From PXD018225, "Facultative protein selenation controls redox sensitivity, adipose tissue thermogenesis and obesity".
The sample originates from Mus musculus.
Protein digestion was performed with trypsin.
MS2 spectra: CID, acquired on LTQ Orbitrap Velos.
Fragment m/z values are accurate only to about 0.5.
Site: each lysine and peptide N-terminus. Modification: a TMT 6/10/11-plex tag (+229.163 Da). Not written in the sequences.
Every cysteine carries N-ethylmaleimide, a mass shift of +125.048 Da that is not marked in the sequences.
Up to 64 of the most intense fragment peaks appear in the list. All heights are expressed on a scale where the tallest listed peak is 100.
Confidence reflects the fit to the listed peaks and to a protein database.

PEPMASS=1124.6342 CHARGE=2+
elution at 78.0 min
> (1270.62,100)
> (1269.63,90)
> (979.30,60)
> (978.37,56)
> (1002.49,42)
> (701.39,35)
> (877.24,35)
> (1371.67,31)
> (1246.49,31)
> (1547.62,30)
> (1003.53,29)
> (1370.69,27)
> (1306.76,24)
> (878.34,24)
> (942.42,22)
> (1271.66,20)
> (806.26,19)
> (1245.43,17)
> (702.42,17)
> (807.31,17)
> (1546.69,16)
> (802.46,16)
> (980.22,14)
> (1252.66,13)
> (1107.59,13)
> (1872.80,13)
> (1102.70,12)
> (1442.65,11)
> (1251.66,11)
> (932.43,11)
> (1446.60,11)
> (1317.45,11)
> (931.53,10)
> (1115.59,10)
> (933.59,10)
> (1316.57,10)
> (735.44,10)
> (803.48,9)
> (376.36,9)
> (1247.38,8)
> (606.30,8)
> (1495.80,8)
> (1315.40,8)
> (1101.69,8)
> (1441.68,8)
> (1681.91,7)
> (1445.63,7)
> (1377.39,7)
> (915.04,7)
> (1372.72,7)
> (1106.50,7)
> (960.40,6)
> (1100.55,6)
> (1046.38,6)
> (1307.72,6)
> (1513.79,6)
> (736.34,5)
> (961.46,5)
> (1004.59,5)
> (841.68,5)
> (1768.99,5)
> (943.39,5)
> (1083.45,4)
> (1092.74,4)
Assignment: SYSPYDMLESIKK
Reliability: 90%
Modified residues: only the fixed ones
Calculated mass: 2247.2429 Da
Precursor error: +4.8 ppm
Explained intensity: 10%
Bond coverage: 5 of 12
Explained peaks:
1306.76,y7
942.42,b6
1872.80,b12
1115.59,prec-H2O^2+
376.36,y1
1315.40,b9
1681.91,y10
1307.72,y7 M+1
841.68,y10^2+
1768.99,y11
943.39,b6 M+1